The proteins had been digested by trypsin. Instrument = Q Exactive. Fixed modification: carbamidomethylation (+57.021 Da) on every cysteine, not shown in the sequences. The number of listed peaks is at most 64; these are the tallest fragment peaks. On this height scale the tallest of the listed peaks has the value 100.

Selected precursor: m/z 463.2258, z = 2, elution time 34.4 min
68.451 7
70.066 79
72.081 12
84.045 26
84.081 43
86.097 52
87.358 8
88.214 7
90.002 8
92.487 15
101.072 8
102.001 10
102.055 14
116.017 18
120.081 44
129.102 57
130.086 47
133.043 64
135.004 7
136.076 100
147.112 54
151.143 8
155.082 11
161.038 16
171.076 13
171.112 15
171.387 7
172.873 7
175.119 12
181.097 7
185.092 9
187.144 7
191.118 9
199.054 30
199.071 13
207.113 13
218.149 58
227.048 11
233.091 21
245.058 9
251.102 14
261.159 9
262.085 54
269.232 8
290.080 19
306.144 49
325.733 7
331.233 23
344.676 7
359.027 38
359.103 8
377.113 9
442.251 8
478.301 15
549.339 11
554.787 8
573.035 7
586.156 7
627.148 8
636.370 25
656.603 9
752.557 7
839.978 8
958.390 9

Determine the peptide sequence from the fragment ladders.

The precursor sits at m/z 463.2258 with charge 2+, so the neutral mass is 924.437 Da.

Beginning at water plus a proton (19.018), read the y ions from the C-terminus:
y1 147.112: +128.094 = K
y2 218.149: +71.037 = A
y3 331.233: +113.084 = L/I
y4 478.301: +147.068 = F
y5 549.339: +71.038 = A
y6 636.370: +87.031 = S
MH+ exceeds the last y ion by 289.07, corresponding to perhaps C(+57.02) + E (order unknown)

Here is the b series, read from the N-terminus and starting from a proton (1.007):
b2 290.080: +289.073 = perhaps C(+57.02) + E (order unknown)
b3 377.113: +87.033 = S

These singly charged ions give only part of the sequence: {289.073}SAFLAK. L stands for leucine or isoleucine, which have the same mass.

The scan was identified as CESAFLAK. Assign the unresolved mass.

C(cam)E accounts for the 289.073 gap (calc. 289.073).
Calculated mass 924.438 Da; observed 924.437 Da.

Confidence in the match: 99%
What each peak is: 133.043: a1, 218.149: y2, 129.102: y1-H2O, 147.112: y1, 262.085: a2, 86.097: Imm-L/I, 306.144: int(SAF), 130.086: y1-NH3, 120.081: Imm-F, 84.081: Imm-K-NH3, 84.045: Imm-E-H2O, 636.370: y6, 331.233: y3, 290.080: b2, 478.301: y4, 102.055: Imm-E, 549.339: y5, 377.113: b3, 359.103: b3-H2O